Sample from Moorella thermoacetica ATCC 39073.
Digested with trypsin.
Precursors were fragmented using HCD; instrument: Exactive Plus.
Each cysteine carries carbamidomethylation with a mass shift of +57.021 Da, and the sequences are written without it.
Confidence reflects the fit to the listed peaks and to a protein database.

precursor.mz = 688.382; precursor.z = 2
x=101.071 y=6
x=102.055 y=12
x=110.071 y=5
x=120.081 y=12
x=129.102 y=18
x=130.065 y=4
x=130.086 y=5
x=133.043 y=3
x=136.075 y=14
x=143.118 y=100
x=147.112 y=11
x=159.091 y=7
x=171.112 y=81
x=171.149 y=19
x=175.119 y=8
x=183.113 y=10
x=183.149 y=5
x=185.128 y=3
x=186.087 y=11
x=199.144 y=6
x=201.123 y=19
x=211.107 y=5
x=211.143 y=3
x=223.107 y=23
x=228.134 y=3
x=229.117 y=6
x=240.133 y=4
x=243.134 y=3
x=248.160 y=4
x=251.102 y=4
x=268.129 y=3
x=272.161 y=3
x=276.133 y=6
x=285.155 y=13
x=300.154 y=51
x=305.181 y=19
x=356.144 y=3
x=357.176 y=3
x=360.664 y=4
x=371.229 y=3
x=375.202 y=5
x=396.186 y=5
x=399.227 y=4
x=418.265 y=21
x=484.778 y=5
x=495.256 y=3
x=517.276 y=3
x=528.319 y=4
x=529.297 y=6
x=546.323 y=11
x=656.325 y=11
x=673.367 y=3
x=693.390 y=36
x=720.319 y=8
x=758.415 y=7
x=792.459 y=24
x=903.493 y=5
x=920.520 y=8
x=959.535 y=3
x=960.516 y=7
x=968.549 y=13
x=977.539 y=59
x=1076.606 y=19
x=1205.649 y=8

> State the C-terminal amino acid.
The residue is lysine (K).

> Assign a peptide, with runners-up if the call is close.
#1 GIEVGQVFQLGTK 0.99

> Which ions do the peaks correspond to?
{"immonium Q": 101.07, "immonium E": 102.06, "immonium F": 120.08, "y1-18": 129.10, "y1-17": 130.09, "a2": 143.12, "y1": 147.11, "b2": 171.11, "internal GQ": 186.09, "internal EV-28": 201.12, "internal EV-18": 211.11, "internal QV": 228.13, "internal EV": 229.12, "internal IE": 243.13, "y2": 248.16, "a3": 272.16, "internal FQ": 276.13, "internal VGQ": 285.16, "b3": 300.15, "y3": 305.18, "a4": 371.23, "internal QVF": 375.20, "b4": 399.23, "y4": 418.27, "y5-17": 529.30, "y5": 546.32, "y6": 693.39, "y7": 792.46, "y8-17": 903.49, "y8": 920.52, "y9-18": 959.54, "y9-17": 960.52, "y9": 977.54, "y10": 1076.61, "y11": 1205.65}

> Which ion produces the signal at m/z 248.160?
m/z 248.160, ion y2, the last 2 residues (TK), charge 1+.

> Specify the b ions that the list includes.
b2, b3 and b4.

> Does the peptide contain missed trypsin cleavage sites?
No missed cleavages.